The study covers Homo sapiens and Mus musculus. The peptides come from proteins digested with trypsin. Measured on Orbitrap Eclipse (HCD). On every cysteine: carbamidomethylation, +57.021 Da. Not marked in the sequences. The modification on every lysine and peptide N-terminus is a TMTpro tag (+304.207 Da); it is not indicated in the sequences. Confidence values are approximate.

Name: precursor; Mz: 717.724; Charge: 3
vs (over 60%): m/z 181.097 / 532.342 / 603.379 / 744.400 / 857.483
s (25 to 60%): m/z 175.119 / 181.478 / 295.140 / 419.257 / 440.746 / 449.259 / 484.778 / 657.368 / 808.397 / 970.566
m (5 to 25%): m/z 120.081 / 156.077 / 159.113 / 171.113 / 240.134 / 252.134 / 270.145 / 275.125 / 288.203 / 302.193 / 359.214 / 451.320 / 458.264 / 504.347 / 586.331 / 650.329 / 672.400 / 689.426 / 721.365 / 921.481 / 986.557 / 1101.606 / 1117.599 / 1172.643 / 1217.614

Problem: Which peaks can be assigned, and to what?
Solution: y1 +R 175.119, y2 +L 288.203, y5 +TNM(+15.99) 650.329, y6 +A 721.365, y7 +S 808.397, y8 +L 921.481, b1 +N 419.257, b2 +I 532.342, b3 +A 603.379, b7 986.557, b8 +M 1117.599, y5-CH4SO 586.331, y6-CH4SO 657.368, y7-CH4SO 744.400, y8-CH4SO 857.483, y9-CH4SO 970.566, y10-CH4SO 1101.606, y11-CH4SO 1172.643, a2 504.347, internal PTA-H2O 252.134, internal PTA 270.145

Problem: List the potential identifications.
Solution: NIANPTAMLLSATNM(+15.99)LR [0.99]

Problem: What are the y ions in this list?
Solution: y1, y2, y5, y6, y7 and y8.